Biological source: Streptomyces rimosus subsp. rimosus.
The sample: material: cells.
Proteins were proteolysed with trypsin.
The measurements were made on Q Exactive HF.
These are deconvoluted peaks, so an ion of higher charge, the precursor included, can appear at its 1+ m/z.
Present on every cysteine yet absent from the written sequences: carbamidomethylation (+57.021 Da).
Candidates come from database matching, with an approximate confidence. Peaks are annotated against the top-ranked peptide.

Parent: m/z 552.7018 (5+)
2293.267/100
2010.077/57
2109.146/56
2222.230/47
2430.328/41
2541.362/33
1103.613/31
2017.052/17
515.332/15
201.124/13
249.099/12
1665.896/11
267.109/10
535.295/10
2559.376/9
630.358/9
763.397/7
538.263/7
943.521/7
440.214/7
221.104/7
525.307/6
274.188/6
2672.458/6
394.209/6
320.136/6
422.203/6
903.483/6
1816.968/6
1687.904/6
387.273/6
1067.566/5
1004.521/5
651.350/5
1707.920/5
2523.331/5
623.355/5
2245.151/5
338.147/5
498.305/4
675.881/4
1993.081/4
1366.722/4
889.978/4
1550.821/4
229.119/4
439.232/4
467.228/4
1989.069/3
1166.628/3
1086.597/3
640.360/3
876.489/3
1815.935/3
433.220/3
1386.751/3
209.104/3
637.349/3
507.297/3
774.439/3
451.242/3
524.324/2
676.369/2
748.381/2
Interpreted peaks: y2 +VR at 274.188, y3 +L at 387.273, y4 +Q at 515.332, y5 +D at 630.358, y8 +AEI at 943.521, y15 at 1665.896, y18 +TSR at 2010.077, y19 +V at 2109.146, y20 +L at 2222.230, y21 +A at 2293.267, y22 +H at 2430.328, y23 +E at 2559.376, y24 +I at 2672.458, y24⁵⁺ at 535.295, b2 +SI at 201.124, b4 +EH at 467.228, b5 +A at 538.263, b6 +L at 651.350, b14²⁺ at 774.439, b17 +PGD at 1816.968, b19 +AE at 2017.052, b21 +ID at 2245.151, y4-NH3 at 498.305, y14-H2O at 1550.821, y23-H2O at 2541.362, a4 at 439.232, a6 at 623.355, a19 at 1989.069, internal-HA at 209.104, internal-ID at 229.119, internal-EH-H2O at 249.099, internal-EH at 267.109, internal-EHA-H2O at 320.136, internal-EHA at 338.147
Suggested sequence: SIEHALVTSRPTVRPGDAEIDQLVR (very strong)
Chemical formula: C118H199N37O39
Monoisotopic mass: 2758.4726 Da
Mass error: +0.0 ppm
Bonds covered: 15 of 24
Measured neutral mass: 2758.473 Da